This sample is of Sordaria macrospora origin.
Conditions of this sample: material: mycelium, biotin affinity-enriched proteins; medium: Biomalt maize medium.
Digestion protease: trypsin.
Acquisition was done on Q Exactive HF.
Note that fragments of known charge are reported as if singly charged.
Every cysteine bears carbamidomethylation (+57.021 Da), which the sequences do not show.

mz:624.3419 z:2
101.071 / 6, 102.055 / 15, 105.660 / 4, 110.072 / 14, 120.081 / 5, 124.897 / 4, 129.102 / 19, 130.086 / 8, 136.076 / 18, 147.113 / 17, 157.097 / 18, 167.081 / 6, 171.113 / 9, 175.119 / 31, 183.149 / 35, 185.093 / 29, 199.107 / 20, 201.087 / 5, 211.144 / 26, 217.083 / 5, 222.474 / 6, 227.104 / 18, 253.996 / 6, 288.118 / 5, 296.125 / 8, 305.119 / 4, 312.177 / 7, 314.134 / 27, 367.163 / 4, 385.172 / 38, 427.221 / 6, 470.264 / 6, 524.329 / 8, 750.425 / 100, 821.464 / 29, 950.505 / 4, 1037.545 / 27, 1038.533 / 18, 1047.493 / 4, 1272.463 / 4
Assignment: LPSEAPEIVHR
P(correct): 99%
Other candidates: nothing close
Modifications: none
Calculated monoisotopic mass: 1246.6670 Da
Matched intensity: 77%
Residues whose order the peaks leave open: L1-P2, P6-E7, I8-V9
Marked peaks:
101.071 / 6 <?>, 102.055 / 15 <immonium E>, 105.660 / 4 <?>, 110.072 / 14 <immonium H>, 120.081 / 5 <?>, 124.897 / 4 <?>, 129.102 / 19 <?>, 130.086 / 8 <?>, 136.076 / 18 <?>, 147.113 / 17 <?>, 157.097 / 18 <internal-PS-CO>, 167.081 / 6 <internal-PS-H2O>, 171.113 / 9 <?>, 175.119 / 31 <y1>, 183.149 / 35 <a2>, 185.093 / 29 <internal-PS>, 199.107 / 20 <internal-PE-CO>, 201.087 / 5 <internal-EA>, 211.144 / 26 <b2>, 217.083 / 5 <internal-SE>, 222.474 / 6 <?>, 227.104 / 18 <internal-PE>, 253.996 / 6 <?>, 288.118 / 5 <internal-SEA>, 296.125 / 8 <internal-PSE-H2O>, 305.119 / 4 <?>, 312.177 / 7 <y2>, 314.134 / 27 <internal-PSE>, 367.163 / 4 <?>, 385.172 / 38 <internal-PSEA>, 427.221 / 6 <b4>, 470.264 / 6 <?>, 524.329 / 8 <y4>, 750.425 / 100 <y6>, 821.464 / 29 <y7>, 950.505 / 4 <y8>, 1037.545 / 27 <y9>, 1038.533 / 18 <?>, 1047.493 / 4 <?>, 1272.463 / 4 <?>